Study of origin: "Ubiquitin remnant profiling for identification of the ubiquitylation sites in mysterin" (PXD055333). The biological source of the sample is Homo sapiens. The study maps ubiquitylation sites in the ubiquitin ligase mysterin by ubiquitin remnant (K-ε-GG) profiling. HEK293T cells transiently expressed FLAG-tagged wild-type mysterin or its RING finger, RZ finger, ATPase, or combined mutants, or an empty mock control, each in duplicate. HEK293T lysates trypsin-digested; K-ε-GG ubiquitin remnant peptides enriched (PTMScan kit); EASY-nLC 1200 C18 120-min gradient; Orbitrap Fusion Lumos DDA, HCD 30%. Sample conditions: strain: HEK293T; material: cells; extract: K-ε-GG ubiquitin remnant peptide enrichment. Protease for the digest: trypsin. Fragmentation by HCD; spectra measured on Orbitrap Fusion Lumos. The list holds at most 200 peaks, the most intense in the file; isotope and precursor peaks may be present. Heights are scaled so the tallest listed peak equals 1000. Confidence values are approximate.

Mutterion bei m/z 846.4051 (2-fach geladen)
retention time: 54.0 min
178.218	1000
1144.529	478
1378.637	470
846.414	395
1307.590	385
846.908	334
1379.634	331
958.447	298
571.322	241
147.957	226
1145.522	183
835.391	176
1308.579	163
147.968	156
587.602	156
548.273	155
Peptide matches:
  K[GG]AAYWEEEPAEVR 0.90
PTMs: a diglycine remnant of ubiquitin on K1
Formula: C75H110N20O25
Monoisotopic mass: 1690.7951 Da
Matched intensity: 43%
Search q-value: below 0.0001
From protein: SEC23-interacting protein (SEC23IP, Q9Y6Y8)
Organism: Homo sapiens
Observed mass: 1690.796 Da
Fragment assignments:
y5	571.322
y8	958.447
y9	1144.529
y10	1307.590
y11	1378.637
y11 M+1	1379.634